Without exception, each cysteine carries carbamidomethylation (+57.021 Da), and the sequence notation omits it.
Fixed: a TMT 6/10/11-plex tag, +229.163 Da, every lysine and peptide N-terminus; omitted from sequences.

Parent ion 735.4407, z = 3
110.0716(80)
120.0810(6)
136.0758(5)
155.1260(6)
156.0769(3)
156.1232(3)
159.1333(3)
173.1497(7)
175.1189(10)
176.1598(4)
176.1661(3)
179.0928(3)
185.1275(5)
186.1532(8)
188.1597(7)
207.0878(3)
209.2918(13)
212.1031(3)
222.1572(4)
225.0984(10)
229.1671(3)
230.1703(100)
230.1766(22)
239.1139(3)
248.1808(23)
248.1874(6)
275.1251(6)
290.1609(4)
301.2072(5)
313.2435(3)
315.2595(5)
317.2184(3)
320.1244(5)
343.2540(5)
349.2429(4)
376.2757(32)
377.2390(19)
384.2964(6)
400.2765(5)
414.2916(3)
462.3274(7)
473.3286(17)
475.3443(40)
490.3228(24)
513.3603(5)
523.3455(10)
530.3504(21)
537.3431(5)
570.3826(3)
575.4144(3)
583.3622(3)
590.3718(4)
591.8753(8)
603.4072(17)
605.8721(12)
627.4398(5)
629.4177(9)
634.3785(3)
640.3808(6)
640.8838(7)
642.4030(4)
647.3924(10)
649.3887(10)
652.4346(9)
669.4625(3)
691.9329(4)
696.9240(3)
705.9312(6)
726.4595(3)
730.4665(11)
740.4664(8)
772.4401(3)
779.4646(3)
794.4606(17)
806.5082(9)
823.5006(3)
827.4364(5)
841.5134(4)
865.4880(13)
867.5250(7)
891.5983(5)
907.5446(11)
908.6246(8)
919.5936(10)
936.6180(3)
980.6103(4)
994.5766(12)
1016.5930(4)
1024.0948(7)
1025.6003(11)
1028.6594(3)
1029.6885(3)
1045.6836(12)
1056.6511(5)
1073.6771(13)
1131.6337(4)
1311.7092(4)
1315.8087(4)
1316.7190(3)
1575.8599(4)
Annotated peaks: y1+ +K (376.2757) | y2+ +V (475.3443) | y3+ +D (590.3718) | y4+ +G (647.3924) | y5+ +F (794.4606) | y6+ +L (907.5446) | y7+ +S (994.5766) | y8+ +H (1131.6337) | b1+ +L (343.2540) | b2+ +G (400.2765) | b3+ +L (513.3603) | b4+ +R (669.4625) | b7+ +PGI (936.6180) | b8+ +H (1073.6771) | b8++ (537.3431) | b9++ +H (605.8721) | b10++ +S (649.3887) | b11++ +L (705.9312) | b12++ +F (779.4646) | b14++ +GD (865.4880) | b4-NH3+ (652.4346) | b6-NH3+ (806.5082) | b7-NH3+ (919.5936) | b8-NH3+ (1056.6511) | b10-H2O++ (640.3808) | b11-H2O++ (696.9240) | a1+ (315.2595) | a7+ (908.6246) | a8+ (1045.6836) | int FGD (320.1244) | Imm-H (110.0716) | Imm-F (120.0810) | whole tag (230.1703) | b10-H2O++ isotope (640.8838)
Proposed sequence: LGLRPGIHHSLFGDVK
How sure: near certain, 99%
Next best: none close
PTMs: only the fixed ones; Molecular formula: C96[13C]8H168N26[15N]2O24; Calculated monoisotopic mass: 2203.2995 Da; Matched intensity: 52%; Bonds covered: 13 of 15; Source protein: Melanoma-associated antigen D2 (MAGED2, Q9UNF1); Location: 398-413; Neutral mass: 2203.300 Da; Residues the ladder does not order: P5-I7

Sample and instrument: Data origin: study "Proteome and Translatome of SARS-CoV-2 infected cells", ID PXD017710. Sample source (organism): Homo sapiens. Experimental condition: run type: fraction series; material: cells; fraction: 8. The proteins underwent trypsin digestion. Setup: Q Exactive HF, HCD.